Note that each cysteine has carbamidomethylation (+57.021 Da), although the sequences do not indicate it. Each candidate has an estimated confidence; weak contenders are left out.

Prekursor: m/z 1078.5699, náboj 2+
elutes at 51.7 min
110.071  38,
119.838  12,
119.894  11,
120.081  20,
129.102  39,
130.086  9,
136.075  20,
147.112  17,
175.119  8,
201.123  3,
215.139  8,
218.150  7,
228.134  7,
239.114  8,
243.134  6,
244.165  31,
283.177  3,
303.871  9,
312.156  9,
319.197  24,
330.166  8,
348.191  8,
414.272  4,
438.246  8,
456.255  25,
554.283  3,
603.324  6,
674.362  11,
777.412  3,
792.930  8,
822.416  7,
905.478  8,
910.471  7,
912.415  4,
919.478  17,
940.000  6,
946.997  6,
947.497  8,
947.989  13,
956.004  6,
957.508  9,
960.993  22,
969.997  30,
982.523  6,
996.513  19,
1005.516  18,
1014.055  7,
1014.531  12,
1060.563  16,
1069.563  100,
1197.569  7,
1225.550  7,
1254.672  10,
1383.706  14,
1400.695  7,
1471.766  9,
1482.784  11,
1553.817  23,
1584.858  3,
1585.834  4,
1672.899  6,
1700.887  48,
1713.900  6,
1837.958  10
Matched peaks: imm H at 110.071; imm F at 120.081; y1-H2O at 129.102; y1-NH3 at 130.086; y1 at 147.112; y2-NH3 at 201.123; a2 at 215.139; y2 at 218.150; NI internal at 228.134; HT internal at 239.114; b2 at 243.134; b3-H2O at 312.156; y3 at 319.197; b3 at 330.166; y4-H2O at 438.246; y4 at 456.255; b5-H2O at 554.283; y5 at 603.324; y6 at 674.362; b14++ at 777.412; y14++ at 792.930; y16-NH3++ at 905.478; b16-H2O++ at 910.471; b16++ at 919.478; y17++ at 957.508; b17-H2O++ at 960.993; b17++ at 969.997; b18-H2O++ at 996.513; b18++ at 1005.516; y18++ at 1014.055; parent-H2O++ at 1069.563; b11 at 1254.672; b12 at 1383.706; y13 at 1471.766; b13 at 1482.784; b14 at 1553.817; y14 at 1584.858; a15 at 1672.899; b15 at 1700.887; y15 at 1713.900; b16 at 1837.958
Matches:
1. ELSIELANIRDEVAFHTAK	firm
Modified residues: none | Mass error: -1.0 ppm | Matched intensity: 75% | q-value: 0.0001 | Protein match: Microtubule-associated tumor suppressor candidate 2 (MTUS2, Q5JR59)

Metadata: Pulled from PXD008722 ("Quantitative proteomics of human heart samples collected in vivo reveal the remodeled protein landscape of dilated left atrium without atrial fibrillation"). Origin (species): Homo sapiens. The protease used was trypsin. The instrument was Q Exactive, and the fragmentation method was HCD.